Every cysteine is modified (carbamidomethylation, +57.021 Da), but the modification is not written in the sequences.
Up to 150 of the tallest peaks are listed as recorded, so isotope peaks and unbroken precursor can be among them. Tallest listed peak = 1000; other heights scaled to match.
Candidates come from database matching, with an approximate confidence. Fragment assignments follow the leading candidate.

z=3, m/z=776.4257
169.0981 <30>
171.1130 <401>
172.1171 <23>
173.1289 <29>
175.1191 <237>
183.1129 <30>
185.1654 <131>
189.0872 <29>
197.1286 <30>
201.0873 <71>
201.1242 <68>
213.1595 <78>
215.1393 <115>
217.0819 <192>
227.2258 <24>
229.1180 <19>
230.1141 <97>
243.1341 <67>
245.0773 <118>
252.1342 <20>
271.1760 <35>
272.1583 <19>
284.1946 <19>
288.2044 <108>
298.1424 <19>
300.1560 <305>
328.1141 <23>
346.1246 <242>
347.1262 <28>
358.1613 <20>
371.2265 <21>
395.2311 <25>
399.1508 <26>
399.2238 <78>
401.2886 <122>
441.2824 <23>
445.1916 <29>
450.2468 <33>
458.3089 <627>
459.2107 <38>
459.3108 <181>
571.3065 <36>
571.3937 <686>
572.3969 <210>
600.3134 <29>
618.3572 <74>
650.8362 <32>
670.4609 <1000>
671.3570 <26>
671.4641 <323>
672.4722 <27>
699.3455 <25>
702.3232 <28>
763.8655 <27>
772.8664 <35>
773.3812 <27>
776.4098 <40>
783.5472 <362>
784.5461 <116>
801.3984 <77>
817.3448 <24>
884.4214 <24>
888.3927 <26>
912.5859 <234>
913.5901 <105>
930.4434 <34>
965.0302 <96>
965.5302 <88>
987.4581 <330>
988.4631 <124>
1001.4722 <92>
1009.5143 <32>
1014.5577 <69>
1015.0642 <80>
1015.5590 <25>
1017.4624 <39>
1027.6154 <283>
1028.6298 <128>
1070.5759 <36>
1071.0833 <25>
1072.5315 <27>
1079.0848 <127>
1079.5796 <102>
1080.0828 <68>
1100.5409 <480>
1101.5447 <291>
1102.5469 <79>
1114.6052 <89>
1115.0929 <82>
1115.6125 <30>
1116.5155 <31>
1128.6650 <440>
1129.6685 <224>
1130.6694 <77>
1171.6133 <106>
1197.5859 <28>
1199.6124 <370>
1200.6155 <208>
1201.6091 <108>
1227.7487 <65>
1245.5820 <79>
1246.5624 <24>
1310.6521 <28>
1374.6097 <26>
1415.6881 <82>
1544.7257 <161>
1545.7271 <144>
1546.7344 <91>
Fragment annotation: b2 = 171.1130; b2 iso1 = 172.1171; int VT-CO = 173.1289; y1 = 175.1191; int VT-H2O = 183.1129; int LV-CO = 185.1654; int TD-CO = 189.0872; int AE = 201.0873; int VT = 201.1242; int LV = 213.1595; int EL-CO = 215.1393; int TD = 217.0819; int EV = 229.1180; int EL = 243.1341; int DE = 245.0773; y2-NH3 = 271.1760; a3 = 272.1583; y2 = 288.2044; b3 = 300.1560; int TDE-H2O = 328.1141; int TDE = 346.1246; int TDE iso1 = 347.1262; int DEI = 358.1613; a4 = 371.2265; b4 = 399.2238; y3 = 401.2886; y4-NH3 = 441.2824; int VTDE = 445.1916; y4 = 458.3089; int TDEI = 459.2107; y4 iso1 = 459.3108; y5 = 571.3937; y5 iso1 = 572.3969; b11^2+ = 600.3134; b12^2+ = 650.8362; y6 = 670.4609; y6 iso1 = 671.4641; y6 iso2 = 672.4722; b13-H2O^2+ = 699.3455; b14-H2O^2+ = 763.8655; b14^2+ = 772.8664; y7 = 783.5472; y7 iso1 = 784.5461; b7 = 801.3984; y8 = 912.5859; y8 iso1 = 913.5901; y17^2+ = 965.0302; y17^2+ iso1 = 965.5302; b9 = 987.4581; b9 iso1 = 988.4631; y18^2+ = 1014.5577; y18^2+ iso1 = 1015.0642; y18^2+ iso2 = 1015.5590; y9 = 1027.6154; y19-NH3^2+ = 1070.5759; y19-NH3^2+ iso1 = 1071.0833; y19^2+ = 1079.0848; y19^2+ iso1 = 1079.5796; y19^2+ iso2 = 1080.0828; b10 = 1100.5409; b10 iso1 = 1101.5447; b10 iso2 = 1102.5469; y20^2+ = 1114.6052; y10 = 1128.6650; y10 iso1 = 1129.6685; y10 iso2 = 1130.6694; a11 = 1171.6133; b11 = 1199.6124; b11 iso1 = 1200.6155; b11 iso2 = 1201.6091; b13 = 1415.6881; b14 = 1544.7257; b14 iso1 = 1545.7271; b14 iso2 = 1546.7344
Call: VAEVMDRGELVTDEIVIGLIR [firm, 99%]
PTMs: none
Chemical formula: C101H175N27O33S
Calculated mass: 2326.2566 Da
Precursor mass error: -0.6 ppm
Bonds covered: 17 of 20
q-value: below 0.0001
Protein: Adenylate kinase (adk, A1B049)
Residues: 51-71
Measured neutral mass: 2326.255 Da
Order taken from the database: M5-R7, G8-E9

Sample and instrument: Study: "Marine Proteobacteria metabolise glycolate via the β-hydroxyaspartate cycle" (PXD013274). The sample was sourced from Paracoccus denitrificans PD1222. Sample conditions: strain: PD1222; material: cells; time: mid-exponential phase; extract: SDS lysate, tryptic peptides (SP3). Proteins were proteolysed with trypsin. Spectra from Q Exactive.